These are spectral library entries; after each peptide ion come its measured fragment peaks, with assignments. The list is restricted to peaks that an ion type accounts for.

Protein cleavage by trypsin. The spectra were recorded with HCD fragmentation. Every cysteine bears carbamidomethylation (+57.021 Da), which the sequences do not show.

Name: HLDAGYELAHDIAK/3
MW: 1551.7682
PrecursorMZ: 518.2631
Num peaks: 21
147.113 645 y1
201.123 509 y2-NH3
218.150 356 y2
223.155 499 a2
251.150 591 b2
292.164 126 y5 2+
324.130 400 int(AHD)
331.233 136 y3
348.166 379 b3-H2O
366.179 360 b3
437.214 553 b4
446.261 271 y4
494.234 999 b5
583.321 340 y5
611.780 299 b11 2+
654.355 711 y6
657.296 700 b6
767.442 243 y7
786.342 822 b7
896.485 142 y8
970.461 104 b9
Estimated confidence: 99%

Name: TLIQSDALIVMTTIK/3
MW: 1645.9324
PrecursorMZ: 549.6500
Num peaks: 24
147.112 279 y1
185.165 107 int(IV-CO)
187.144 592 a2
197.127 61 b2-H2O
203.120 51 int(VM-CO)
213.160 54 int(IV)
215.138 393 b2
231.115 85 int(VM)
242.149 60 int(IQ)
260.197 220 y2
274.102 58 int(SDA)
316.131 79 int(MTT-H2O)
334.141 55 int(MTT)
361.245 94 y3
444.206 68 int(IQSD)
462.293 241 y4
593.332 777 y5
641.320 70 b6-NH3
692.400 999 y6
711.366 227 b7-H2O
729.378 222 b7
805.487 357 y7
824.454 78 b8-H2O
842.463 104 b8
Estimated confidence: 99%

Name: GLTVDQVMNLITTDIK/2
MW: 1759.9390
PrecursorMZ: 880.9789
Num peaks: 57
143.118 221 a2
147.113 102 y1
171.113 256 b2
173.129 249 int(TV-CO)
183.113 57 int(TV-H2O)
200.139 36 int(QV-CO)
201.123 181 int(TV)
215.102 19 int(VD)
215.139 46 int(LT)
228.134 111 int(QV)
244.093 201 int(DQ)
244.165 42 a3
246.091 66 int(MN)
254.150 661 b3-H2O
260.197 274 y2
272.160 579 b3
298.140 62 int(TVD-H2O)
316.150 174 int(TVD)
318.130 73 int(TTD)
341.218 69 int(NLI)
343.162 218 int(VDQ)
343.234 39 a4
345.161 46 int(VMN)
353.218 262 b4-H2O
359.174 144 int(QVM)
371.229 58 b4
375.223 148 y3
431.212 66 int(ITTD)
442.230 44 int(VDQV)
444.209 56 int(TVDQ)
468.245 110 b5-H2O
472.259 43 int(MNLI)
474.204 47 int(DQVM)
476.273 223 y4
486.256 48 b5
559.312 39 y5-H2O
577.319 759 y5
596.306 116 b6-H2O
614.312 41 b6
672.391 43 y6-H2O
690.403 357 y6
695.377 86 b7-H2O
713.390 60 b7
803.492 181 y7
900.507 33 y8-NH3
917.530 372 y8
1031.549 41 y9-NH3
1048.570 999 y9
1071.551 46 b10
1147.638 488 y10
1257.682 20 y11-H2O
1258.674 153 y11-NH3
1275.698 194 y11
1372.718 39 y12-H2O
1373.693 88 y12-NH3
1390.724 675 y12
1489.801 108 y13
Estimated confidence: 99%

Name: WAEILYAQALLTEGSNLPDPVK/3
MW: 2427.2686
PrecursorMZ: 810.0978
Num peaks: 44
147.112 187 y1
159.091 213 W immonium
169.133 148 int(PV-CO)
197.128 207 int(PV)
200.103 165 int(AQ)
203.102 105 int(TE-CO)
213.086 55 int(PD)
215.139 146 int(LT)
230.128 214 a2
231.097 129 int(TE)
243.134 55 int(EI)
246.180 52 y2
258.123 230 b2
271.140 120 int(AQA)
314.170 62 int(AEI)
343.234 738 y3
363.166 115 int(YAQ)
372.187 46 int(GSNL)
387.165 371 b3
401.200 53 int(LTEG)
409.206 52 int(PDPV)
434.204 109 int(YAQA)
458.262 64 y4
472.257 50 a4
500.252 166 b4
555.313 999 y5
613.334 264 b5
668.399 165 y6
776.401 296 b6
782.441 157 y7
847.439 157 b7
869.480 206 y8
926.492 941 y9
975.493 182 b8
1029.509 45 b9-NH3
1037.533 113 y10-H2O
1046.529 361 b9
1055.539 389 y10
1156.582 799 y11
1159.605 177 b10
1252.640 124 y12-NH3
1269.665 289 y12
1382.745 60 y13
1453.781 46 y14
Estimated confidence: 99%

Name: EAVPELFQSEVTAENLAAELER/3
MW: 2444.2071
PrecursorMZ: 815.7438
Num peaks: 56
173.092 231 a2
175.119 175 y1
183.077 113 b2-H2O
183.112 38 int(VT-H2O)
199.071 20 int(SE-H2O)
199.107 68 int(PE-CO)
200.140 39 int(NL-CO)
201.087 591 b2
201.123 36 int(VT)
217.082 36 int(SE)
226.082 37 int(EN-H2O)
227.102 294 int(PE)
228.133 18 int(NL)
233.165 39 int(LF-CO)
244.093 46 int(EN)
261.160 32 int(LF)
276.134 69 int(FQ)
282.145 72 b3-H2O
287.135 51 y2-NH3
300.156 153 b3
302.134 55 int(TAE)
304.162 81 y2
315.129 36 int(AEN)
340.186 254 int(PEL)
400.219 45 y3-NH3
416.178 37 int(TAEN)
417.245 160 y3
487.254 100 int(PELF)
529.263 46 y4-NH3
546.287 169 y4
615.313 170 int(PELFQ)
617.325 594 y5
621.329 37 b6-H2O
639.333 94 b6
688.361 999 y6
702.346 55 int(PELFQS)
786.405 78 b7
801.445 236 y7
898.465 50 y8-NH3
914.462 41 b8
915.487 435 y8
1026.518 52 y9-H2O
1027.505 58 y9-NH3
1044.532 357 y9
1098.547 37 y10-NH3
1102.541 42 a10
1115.569 251 y10
1130.530 66 b10
1199.587 88 y11-NH3
1216.617 394 y11
1298.668 33 y12-NH3
1315.682 124 y12
1444.716 42 y13
1531.760 112 y14
1659.811 19 y15
1660.828 31 y15 iso1
Estimated confidence: 99%